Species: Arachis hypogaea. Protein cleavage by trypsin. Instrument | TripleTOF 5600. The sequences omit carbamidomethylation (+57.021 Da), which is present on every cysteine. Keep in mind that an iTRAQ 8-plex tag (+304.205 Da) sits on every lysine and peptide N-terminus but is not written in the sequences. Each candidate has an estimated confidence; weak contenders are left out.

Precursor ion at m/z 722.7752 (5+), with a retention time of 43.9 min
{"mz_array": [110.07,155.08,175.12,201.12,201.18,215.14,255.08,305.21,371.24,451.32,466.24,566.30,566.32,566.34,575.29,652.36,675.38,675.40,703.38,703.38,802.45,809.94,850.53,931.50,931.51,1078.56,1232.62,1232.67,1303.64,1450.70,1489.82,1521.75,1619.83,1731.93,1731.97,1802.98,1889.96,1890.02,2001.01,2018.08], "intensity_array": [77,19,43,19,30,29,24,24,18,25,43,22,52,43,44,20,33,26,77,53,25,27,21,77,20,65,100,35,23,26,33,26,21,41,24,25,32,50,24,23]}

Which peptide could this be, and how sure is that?
GFGHVEFATAEAAQSALELNEHELLNRPVR (0.99)

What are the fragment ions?
y1 = 175.12 | y3 = 371.24 | y12 = 1489.82 | y13^2 = 809.94 | y14 = 1731.93 | y15 = 1802.98 | y16 = 1890.02 | y17 = 2018.08 | b3 = 566.32 | b4 = 703.38 | b5 = 802.45 | b6 = 931.50 | b7 = 1078.56 | b8^2 = 575.29 | b11 = 1450.70 | b12 = 1521.75 | y7-NH3 = 850.53 | y17-NH3 = 2001.01 | b8-H2O^2 = 566.30 | b9-H2O = 1232.62 | a4 = 675.38 | immonium H = 110.07 | intact tag = 305.21

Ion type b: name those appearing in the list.
b3, b4, b5, b6, b7, b8, b11 and b12.